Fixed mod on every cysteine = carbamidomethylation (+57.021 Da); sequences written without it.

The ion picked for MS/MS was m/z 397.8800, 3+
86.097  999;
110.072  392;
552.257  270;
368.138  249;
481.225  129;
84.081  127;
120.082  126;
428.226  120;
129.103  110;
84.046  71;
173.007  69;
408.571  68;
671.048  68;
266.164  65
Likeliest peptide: [Formyl]-MAHLAIVGSHK (confidence 35%) / anything else (confidence 65%)
Annotation:
428.226: y4
368.138: b3
481.225: b4
552.257: b5
129.103: y1-H2O
84.081: imm(K-NH3)
86.097: imm(L/I)
110.072: imm(H)

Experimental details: This one is from Sordaria macrospora. Proximity labeling (BioID) with a smaller miniTurboID biotin ligase was tested in the filamentous fungus Sordaria macrospora, using the STRIPAK interactor SCI1 as bait. Strains expressing SCI1-TurboID, SCI1-miniTurboID (complementing a sci1 deletion) or free TurboID (control) were grown in three biological replicates, and biotinylated proteins were enriched and identified by label-free LC-MS. Sample conditions: material: mycelium, biotin affinity-enriched proteins; medium: Biomalt maize medium. Digestion was done with trypsin. Spectra were acquired on Q Exactive HF. The software merged each recognised isotope cluster into one peak at charge 1.